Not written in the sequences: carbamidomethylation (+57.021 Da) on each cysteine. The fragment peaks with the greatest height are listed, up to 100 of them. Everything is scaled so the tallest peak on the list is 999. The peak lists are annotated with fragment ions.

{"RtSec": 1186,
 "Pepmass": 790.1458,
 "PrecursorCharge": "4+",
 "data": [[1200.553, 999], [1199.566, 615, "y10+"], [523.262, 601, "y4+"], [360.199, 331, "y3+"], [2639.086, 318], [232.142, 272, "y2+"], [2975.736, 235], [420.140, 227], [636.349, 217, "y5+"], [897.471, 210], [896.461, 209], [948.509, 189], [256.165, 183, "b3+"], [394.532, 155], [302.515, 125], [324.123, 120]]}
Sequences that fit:
  ALALGASSVMIGSLLAGTEESPGDFM(ox)IYQGR | 60%
  something unlisted | 40%

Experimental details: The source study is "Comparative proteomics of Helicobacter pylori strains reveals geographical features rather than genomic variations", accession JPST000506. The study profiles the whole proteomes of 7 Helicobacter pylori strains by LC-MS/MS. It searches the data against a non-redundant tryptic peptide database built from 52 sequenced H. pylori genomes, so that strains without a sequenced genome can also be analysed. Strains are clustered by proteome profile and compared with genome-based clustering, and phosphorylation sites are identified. Conditions of this sample: organism: Helicobacter pylori. The digest was prepared with trypsin.